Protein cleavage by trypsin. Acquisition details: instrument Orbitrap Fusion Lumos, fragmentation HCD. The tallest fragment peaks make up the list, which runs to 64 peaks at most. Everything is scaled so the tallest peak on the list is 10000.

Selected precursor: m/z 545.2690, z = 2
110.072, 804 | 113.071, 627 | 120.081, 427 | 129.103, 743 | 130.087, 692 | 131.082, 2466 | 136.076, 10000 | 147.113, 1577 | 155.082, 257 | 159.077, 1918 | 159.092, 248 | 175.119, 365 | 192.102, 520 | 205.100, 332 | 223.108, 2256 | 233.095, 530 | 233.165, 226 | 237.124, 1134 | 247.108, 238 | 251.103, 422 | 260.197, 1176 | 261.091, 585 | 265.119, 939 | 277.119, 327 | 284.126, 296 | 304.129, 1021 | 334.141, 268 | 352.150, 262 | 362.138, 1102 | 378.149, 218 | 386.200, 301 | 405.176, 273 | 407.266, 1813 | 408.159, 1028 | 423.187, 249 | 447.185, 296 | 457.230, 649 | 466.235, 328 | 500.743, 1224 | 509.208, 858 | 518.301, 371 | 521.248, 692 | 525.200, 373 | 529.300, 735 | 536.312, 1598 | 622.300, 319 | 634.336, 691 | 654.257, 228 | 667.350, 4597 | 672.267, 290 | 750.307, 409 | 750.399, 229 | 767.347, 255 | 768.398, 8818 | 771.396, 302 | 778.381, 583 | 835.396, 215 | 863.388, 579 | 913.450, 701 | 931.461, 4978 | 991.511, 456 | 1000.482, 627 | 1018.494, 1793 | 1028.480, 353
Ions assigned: -
Proposed peptide: not identified